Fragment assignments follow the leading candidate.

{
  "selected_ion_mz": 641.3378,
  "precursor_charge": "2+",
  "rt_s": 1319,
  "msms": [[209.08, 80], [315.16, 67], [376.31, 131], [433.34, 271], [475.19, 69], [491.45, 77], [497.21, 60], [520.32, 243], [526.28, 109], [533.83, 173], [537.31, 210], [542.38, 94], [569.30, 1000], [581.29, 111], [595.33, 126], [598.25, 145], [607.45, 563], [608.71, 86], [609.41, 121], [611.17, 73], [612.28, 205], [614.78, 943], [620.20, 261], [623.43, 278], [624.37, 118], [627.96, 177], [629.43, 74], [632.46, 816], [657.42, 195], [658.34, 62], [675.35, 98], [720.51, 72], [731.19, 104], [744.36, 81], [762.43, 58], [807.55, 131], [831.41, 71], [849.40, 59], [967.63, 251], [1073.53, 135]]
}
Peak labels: y1 +K[+229.1629] (376.31) | y2 +G (433.34) | y3 +S (520.32) | y4 +S (607.45) | y5 +L (720.51) | y6 +S (807.55) | y7 +C[+57.0215] (967.63) | y8^2 +V (533.83) | b3 +NTV (315.16) | b4 +C[+57.0215] (475.19) | b6 +SL (675.35) | b7 +S (762.43) | b8 +S (849.40) | b6-H2O (657.42) | b7-H2O (744.36) | b8-H2O (831.41) | prec-H2O^2 (632.46)
Proposed peptides:
1. NTVC[+57.0215]SLSSGK[+229.1629] (prob. 0.99)
PTMs: carbamidomethylation on C4 and a TMT 6/10/11-plex tag on K10 | Elemental formula: C49[13C]4H93N14[15N]O19S | Mass error: +1.0 ppm | Backbone bonds with an ion: 8 of 9 | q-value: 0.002 | Protein: Phospholipase A-2-activating protein (PLAA, Q9Y263) | Taxon: Homo sapiens | Neutral mass: 1280.661 Da

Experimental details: In terms of species, the sample is from Homo sapiens. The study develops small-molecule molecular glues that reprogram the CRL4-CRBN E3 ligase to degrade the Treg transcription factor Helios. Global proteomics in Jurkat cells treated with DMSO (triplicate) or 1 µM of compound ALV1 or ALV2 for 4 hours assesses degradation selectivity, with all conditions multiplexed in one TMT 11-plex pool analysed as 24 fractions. Conditions of this sample: run type: fraction series; strain: Jurkat; material: cells; health: T-cell acute lymphoblastic leukemia cell line; time: 4 hours; tmt channels: vehicle (DMSO) x3, ALV1 1 µM, ALV2 1 µM; fraction: 19. The sample was digested using trypsin. MS instrument: Orbitrap Fusion Lumos | fragmentation: CID. Fragment masses are of low resolution, good to about 0.5 m/z.